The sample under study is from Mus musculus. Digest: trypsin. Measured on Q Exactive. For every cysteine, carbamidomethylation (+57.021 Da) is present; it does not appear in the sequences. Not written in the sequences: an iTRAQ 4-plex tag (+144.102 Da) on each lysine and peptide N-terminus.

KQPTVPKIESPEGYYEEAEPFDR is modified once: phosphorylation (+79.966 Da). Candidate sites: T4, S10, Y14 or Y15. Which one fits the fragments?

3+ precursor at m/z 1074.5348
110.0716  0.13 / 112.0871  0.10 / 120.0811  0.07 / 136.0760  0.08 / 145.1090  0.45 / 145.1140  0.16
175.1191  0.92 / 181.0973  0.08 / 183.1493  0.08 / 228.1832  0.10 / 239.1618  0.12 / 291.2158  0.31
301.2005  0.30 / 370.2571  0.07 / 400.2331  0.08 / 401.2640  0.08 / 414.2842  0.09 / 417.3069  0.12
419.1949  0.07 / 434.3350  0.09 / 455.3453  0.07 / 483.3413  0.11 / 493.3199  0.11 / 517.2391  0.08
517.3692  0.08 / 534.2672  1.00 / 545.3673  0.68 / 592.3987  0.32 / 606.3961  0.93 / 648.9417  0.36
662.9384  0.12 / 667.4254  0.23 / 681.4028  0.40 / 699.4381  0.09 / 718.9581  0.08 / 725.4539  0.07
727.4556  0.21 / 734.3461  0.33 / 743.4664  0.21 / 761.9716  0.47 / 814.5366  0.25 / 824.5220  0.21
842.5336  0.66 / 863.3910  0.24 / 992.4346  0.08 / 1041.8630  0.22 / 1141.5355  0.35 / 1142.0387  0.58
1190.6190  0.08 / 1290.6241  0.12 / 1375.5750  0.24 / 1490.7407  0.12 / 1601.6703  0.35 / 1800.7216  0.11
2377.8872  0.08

Compatible with y11 at 1375.5750 and y13 at 1601.6703: S10. Not compatible: Y14. The ion evidence from y11 at 1375.5750 and y13 at 1601.6703 matches a modified S10 and not a modification on Y15. Compatible with b7^2 at 606.3961, b9^2 at 727.4556 and b5 at 842.5336: S10. Not compatible: T4. The site turns out to be S10: KQPTVPKIES[Phospho]PEGYYEEAEPFDR.

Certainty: 99%
Peak annotations: 534.27 (y4), 606.40 (b7^2), 175.12 (y1), 545.37 (b2), 842.53 (b5), 1142.04 (y18-H3PO4^2+i), 761.97 (b10-H3PO4^2), 145.11 (whole tag), 1141.54 (y18-H3PO4^2), 1601.67 (y13), 734.35 (y6), 814.54 (a5), 1375.58 (y11), 863.39 (y7), 667.43 (int(PTVPK)), 1041.86 (precursor-H3PO4^3), 727.46 (b9^2), 824.52 (b5-H2O), 743.47 (b4), 662.94 (b8^2), 417.31 (b1), 483.34 (int(PKI)), 112.09 (imm R-NH3), 136.08 (imm Y), 517.37 (a2), 517.24 (y4-NH3), 992.43 (y8), 370.26 (int(PK)), 725.45 (b4-H2O), 120.08 (imm F)